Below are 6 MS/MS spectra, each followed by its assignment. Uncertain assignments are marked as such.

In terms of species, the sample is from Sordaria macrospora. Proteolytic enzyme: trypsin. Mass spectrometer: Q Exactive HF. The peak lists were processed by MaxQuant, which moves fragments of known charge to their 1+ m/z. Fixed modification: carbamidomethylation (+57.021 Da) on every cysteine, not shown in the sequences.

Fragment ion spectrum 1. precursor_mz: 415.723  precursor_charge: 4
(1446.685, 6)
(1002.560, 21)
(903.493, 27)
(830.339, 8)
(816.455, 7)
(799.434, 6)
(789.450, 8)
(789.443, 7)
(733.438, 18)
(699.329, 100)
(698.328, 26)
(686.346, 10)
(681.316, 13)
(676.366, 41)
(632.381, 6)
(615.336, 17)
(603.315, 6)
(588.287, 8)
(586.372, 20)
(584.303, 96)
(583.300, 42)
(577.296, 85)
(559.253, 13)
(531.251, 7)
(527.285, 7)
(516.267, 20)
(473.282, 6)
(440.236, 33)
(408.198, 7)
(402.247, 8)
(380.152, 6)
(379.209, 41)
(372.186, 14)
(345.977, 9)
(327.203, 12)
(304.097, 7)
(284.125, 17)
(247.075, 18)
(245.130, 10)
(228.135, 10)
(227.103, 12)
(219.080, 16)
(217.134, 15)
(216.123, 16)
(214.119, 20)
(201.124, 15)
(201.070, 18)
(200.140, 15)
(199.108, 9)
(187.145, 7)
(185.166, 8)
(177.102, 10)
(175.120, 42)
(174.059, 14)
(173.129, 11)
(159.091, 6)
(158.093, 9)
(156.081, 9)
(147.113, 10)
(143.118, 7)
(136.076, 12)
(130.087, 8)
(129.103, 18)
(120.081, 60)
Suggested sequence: AGFPEGVVNIVHGAHR 99%
Observed mass: 1658.863 Da
Order taken from the database: A1-G6, G13-H15
Identified fragments:
120.08: imm F
158.09: y1-17
175.12: y1
284.13: internal PEG
327.20: internal VNI
440.24: y4
559.25: b6
577.30: y5
676.37: y6
789.45: y7
903.49: y8
1002.56: y9

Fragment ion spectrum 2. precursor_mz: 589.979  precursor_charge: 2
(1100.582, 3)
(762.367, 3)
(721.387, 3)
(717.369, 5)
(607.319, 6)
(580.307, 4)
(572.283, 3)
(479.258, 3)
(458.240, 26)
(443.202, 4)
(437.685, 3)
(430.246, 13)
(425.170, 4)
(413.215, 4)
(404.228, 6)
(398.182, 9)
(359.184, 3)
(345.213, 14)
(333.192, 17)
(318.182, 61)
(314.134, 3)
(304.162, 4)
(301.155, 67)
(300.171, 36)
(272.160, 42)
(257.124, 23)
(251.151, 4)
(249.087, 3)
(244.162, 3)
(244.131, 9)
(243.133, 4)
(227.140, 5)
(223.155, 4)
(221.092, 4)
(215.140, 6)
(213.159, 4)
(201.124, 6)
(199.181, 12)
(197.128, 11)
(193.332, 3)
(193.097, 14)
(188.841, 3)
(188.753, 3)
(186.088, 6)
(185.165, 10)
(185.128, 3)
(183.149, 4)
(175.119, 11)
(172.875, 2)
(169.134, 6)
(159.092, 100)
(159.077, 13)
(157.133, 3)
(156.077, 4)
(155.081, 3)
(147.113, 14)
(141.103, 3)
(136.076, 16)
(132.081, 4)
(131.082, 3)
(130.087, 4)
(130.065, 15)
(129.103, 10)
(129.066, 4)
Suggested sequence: no peptide assigned
Observed mass: 1177.943 Da

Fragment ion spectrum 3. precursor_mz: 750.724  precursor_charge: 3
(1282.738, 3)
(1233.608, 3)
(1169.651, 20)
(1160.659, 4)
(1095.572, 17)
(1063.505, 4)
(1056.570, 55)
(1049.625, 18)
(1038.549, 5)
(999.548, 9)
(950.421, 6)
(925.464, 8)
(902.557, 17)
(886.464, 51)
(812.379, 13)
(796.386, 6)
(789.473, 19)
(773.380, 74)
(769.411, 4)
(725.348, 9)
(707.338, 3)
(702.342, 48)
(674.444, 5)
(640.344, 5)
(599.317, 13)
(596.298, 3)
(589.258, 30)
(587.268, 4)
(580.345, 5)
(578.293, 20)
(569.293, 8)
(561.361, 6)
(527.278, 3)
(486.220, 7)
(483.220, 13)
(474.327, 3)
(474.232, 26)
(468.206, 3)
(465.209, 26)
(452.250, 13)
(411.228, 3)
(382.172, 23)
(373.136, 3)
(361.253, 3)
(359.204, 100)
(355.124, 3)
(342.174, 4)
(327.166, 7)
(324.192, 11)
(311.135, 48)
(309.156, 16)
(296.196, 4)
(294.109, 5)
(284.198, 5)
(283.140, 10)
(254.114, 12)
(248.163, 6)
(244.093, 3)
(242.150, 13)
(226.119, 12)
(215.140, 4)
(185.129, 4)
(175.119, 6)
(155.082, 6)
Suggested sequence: none found
Observed mass: 2249.150 Da

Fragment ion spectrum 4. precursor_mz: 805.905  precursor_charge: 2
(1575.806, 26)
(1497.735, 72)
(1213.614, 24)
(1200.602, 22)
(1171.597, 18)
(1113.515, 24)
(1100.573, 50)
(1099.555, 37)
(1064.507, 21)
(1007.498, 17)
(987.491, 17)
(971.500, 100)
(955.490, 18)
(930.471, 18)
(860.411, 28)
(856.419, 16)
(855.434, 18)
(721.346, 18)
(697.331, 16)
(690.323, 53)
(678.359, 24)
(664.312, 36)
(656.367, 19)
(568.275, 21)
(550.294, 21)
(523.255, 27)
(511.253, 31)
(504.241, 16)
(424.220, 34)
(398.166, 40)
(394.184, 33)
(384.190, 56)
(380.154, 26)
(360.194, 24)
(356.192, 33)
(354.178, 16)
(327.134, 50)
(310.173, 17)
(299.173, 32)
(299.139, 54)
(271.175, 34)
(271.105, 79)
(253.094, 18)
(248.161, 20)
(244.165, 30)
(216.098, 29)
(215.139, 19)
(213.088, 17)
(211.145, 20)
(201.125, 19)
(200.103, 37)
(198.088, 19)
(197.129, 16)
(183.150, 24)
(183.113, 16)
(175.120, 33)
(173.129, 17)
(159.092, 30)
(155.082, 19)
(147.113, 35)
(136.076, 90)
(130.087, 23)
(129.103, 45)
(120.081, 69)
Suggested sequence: YYLTVPAIWNDAGK 85%
Observed mass: 1609.795 Da
Order taken from the database: L3-V5, P6-I8, N10-G13
Identified fragments:
129.10: y1-18
130.09: y1-17
136.08: imm Y
147.11: y1
159.09: imm W
299.14: a2
327.13: b2
504.24: y5
523.26: b4-18
690.32: y6
697.33: internal PAIWND
971.50: y9

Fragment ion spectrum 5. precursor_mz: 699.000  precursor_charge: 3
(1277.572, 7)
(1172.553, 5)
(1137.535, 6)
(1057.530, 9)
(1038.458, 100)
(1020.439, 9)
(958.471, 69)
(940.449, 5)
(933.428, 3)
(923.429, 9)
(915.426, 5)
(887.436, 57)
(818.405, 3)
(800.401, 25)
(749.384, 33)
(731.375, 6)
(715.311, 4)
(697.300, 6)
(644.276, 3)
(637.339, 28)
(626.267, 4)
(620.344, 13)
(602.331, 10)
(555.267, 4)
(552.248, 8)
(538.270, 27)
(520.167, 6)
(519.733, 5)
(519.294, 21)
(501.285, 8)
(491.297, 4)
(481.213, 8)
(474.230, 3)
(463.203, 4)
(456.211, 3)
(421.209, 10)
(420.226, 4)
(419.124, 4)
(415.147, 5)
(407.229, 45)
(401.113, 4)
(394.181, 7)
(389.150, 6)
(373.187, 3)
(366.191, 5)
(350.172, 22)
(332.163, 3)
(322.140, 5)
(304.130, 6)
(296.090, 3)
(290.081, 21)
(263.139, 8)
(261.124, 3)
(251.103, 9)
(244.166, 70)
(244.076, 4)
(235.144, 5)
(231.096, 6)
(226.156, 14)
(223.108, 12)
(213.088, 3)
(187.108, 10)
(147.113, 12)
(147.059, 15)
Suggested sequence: none found
Observed mass: 2093.978 Da

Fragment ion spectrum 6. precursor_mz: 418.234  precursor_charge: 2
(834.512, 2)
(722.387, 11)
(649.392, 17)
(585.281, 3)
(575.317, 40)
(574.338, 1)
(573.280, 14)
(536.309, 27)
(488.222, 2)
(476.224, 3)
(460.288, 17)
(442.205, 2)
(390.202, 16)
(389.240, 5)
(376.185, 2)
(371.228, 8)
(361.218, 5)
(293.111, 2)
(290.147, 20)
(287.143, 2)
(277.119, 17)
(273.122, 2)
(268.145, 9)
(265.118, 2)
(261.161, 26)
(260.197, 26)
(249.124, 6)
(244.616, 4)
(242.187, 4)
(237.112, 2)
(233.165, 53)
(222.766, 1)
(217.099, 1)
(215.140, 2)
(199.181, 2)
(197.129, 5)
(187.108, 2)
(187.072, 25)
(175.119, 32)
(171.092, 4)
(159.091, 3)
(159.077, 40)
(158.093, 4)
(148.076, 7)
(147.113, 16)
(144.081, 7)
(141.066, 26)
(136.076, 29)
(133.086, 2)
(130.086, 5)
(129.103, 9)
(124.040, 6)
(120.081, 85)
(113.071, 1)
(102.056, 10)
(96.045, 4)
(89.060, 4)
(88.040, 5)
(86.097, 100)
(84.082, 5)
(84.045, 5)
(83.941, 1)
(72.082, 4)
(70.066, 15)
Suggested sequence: GEIFELK 80%
Observed mass: 834.453 Da
Identified fragments:
84.05: imm E-18
84.08: imm K-17
86.10: imm L/I
102.06: imm E
120.08: imm F
129.10: y1-18
130.09: y1-17
147.11: y1
159.08: a2
187.07: b2
233.17: internal IF-28
242.19: y2-18
249.12: internal FE-28
260.20: y2
261.16: internal IF
277.12: internal FE
371.23: y3-18
389.24: y3
390.20: internal EIF
536.31: y4
649.39: y5